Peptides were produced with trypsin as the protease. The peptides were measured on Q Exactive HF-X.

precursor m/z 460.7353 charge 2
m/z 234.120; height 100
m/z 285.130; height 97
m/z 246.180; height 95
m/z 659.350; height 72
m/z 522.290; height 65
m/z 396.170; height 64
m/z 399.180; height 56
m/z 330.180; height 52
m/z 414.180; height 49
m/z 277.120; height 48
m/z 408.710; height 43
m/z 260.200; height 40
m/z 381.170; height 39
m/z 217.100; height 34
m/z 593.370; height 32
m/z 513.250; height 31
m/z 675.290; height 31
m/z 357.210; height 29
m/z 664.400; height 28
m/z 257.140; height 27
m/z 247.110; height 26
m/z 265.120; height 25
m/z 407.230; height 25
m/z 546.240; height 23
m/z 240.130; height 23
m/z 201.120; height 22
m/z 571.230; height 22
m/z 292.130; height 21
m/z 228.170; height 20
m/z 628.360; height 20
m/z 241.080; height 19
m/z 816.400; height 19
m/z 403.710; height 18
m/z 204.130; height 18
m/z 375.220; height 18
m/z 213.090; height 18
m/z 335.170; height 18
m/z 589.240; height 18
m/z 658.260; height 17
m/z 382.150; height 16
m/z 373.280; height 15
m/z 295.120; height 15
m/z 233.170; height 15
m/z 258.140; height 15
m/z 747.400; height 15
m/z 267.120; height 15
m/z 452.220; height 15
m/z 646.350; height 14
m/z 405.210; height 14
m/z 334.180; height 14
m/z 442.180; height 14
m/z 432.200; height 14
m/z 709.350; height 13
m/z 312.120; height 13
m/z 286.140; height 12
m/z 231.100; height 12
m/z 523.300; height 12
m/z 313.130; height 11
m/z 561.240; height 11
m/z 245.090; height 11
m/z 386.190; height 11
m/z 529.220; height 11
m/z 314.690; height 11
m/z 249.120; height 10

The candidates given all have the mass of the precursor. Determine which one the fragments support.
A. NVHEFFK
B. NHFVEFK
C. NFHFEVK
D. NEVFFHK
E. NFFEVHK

NFHFEVK, choice C. Matched fragment ions of the b and y series: 1 for A, 3 for B, 9 for C, 1 for D and 3 for E.

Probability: 0.98
Peak identities: a2 = 234.12 | y2 = 246.18 | y5 = 659.35 | y4 = 522.29 | b3 = 399.18 | y5++ = 330.18 | b3-H2O = 381.17 | b5 = 675.29 | y3-H2O = 357.21 | b4 = 546.24 | y2-H2O = 228.17 | y6++ = 403.71 | y3 = 375.22 | b5-NH3 = 658.26 | b3-NH3 = 382.15 | p-NH3++ = 452.22 | internal FHF = 432.20 | internal FHFE = 561.24 | b2-NH3 = 245.09 | b4-NH3 = 529.22